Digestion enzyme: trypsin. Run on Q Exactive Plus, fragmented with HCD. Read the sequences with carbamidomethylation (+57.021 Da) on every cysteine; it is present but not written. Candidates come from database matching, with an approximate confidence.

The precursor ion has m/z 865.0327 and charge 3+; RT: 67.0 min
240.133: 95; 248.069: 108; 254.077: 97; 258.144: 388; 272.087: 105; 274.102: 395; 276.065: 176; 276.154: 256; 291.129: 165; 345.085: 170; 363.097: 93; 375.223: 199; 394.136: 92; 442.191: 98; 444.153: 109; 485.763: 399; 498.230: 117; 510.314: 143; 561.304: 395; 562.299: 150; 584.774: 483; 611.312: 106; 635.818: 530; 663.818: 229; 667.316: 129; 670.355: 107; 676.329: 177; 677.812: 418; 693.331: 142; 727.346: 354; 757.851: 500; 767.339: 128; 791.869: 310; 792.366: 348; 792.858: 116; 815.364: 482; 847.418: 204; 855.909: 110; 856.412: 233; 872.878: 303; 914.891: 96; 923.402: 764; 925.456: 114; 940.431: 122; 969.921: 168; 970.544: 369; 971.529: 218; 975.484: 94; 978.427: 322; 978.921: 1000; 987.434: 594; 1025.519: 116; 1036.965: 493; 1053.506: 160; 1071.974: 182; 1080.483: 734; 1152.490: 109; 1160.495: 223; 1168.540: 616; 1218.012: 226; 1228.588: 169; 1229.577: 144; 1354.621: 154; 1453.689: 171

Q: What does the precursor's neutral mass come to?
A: A neutral mass of 2592.076 Da follows from (m/z − 1.00728) × 3.

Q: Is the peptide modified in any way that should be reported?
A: No, nothing to report.

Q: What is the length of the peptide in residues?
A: It contains 22 residues.

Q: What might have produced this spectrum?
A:
#1 SADCSVQTDDEDNADWEQPVRR (confidence 0.99)

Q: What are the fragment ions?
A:
- y16-17(2+), 978.921
- y15(2+), 923.402
- y18(2+), 1080.483
- y16(2+), 987.434
- y10(2+), 635.818
- y12(2+), 757.851
- y17(2+), 1036.965
- y13(2+), 815.364
- y7(2+), 485.763
- b3, 274.102
- y16-18(2+), 978.427
- y14(2+), 872.878
- y20(2+), 1218.012
- y19(2+), 1160.495
- y18-17(2+), 1071.974
- int. DC, 276.065
- int. DCS-18, 345.085
- y4-17, 510.314
- y11(2+), 693.331
- int. CS, 248.069
- y15-17(2+), 914.891
- int. DCS, 363.097

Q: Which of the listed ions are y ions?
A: y7, y10, y11, y12, y13, y14, y15, y16, y17, y18, y19 and y20.

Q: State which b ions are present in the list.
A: b3.

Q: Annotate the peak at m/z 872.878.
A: The peak at m/z 872.878 is the ion y14(2+), which here means the last 14 residues (DDEDNADWEQPVRR), charge 2+.

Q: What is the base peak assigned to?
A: Ion: y16-17(2+). m/z: 978.921. Corresponds to the last 16 residues (QTDDEDNADWEQPVRR), charge 2+ after loss of ammonia.